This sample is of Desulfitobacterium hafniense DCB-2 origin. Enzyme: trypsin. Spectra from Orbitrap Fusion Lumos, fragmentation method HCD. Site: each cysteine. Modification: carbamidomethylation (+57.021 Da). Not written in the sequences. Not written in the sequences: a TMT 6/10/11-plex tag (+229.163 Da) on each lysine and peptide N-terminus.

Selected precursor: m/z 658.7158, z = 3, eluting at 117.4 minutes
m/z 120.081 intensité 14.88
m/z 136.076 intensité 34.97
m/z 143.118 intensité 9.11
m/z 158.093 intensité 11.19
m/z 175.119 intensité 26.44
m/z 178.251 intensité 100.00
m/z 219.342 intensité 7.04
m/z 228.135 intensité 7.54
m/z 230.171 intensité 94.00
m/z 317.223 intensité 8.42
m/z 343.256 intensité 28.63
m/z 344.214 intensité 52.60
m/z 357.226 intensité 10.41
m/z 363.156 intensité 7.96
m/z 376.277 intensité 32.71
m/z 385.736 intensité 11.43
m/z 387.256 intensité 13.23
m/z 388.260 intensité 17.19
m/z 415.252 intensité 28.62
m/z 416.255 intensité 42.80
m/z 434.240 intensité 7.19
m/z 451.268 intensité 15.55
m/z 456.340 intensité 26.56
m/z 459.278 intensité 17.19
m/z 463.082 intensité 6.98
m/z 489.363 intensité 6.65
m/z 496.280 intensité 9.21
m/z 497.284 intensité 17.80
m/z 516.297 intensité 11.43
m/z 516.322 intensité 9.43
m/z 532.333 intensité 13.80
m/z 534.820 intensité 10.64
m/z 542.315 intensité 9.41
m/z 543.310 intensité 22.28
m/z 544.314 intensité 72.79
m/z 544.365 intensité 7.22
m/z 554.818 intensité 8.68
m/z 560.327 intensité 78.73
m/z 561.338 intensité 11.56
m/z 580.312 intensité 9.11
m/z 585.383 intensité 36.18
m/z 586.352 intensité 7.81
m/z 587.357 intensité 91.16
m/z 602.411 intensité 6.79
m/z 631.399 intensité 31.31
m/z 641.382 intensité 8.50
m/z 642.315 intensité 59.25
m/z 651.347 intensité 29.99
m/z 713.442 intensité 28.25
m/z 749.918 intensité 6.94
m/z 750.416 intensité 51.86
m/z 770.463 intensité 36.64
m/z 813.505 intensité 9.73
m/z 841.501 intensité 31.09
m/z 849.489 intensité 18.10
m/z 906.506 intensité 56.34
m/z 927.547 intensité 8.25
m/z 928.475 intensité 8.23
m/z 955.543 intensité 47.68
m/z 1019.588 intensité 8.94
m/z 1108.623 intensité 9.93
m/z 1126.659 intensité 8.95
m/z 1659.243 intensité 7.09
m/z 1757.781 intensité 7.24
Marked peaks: 175.119 -> y1 +R, 451.268 -> y3 +YL, 580.312 -> y4 +E, 651.347 -> y5 +A, 750.416 -> y6 +V, 849.489 -> y7 +V, 906.506 -> y8 +G, 1019.588 -> y9 +L, 343.256 -> b1 +L, 456.340 -> b2 +L, 585.383 -> b3 +E, 713.442 -> b4 +Q, 770.463 -> b5 +G, 841.501 -> b6 +A, 955.543 -> b7 +N, 158.093 -> y1-NH3, 434.240 -> y3-NH3, 1108.623 -> b9-NH3, 813.505 -> a6, 927.547 -> a7, 136.076 -> immonium Y, 230.171 -> whole tag
Call: LLEQGANLGVVAEYLR (0.99)
Explained intensity: 40% | Cleavages seen: 14 of 15 | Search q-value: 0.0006 | Protein match: Polynucleotide adenylyltransferase region (Dhaf_3428, B8FPL4) | Residues: 165-180 | Protein's organism: Desulfitobacterium hafniense | Neutral mass: 1973.126 Da | Cleavage: one end was not made by the enzyme | Order taken from the database: Y14-L15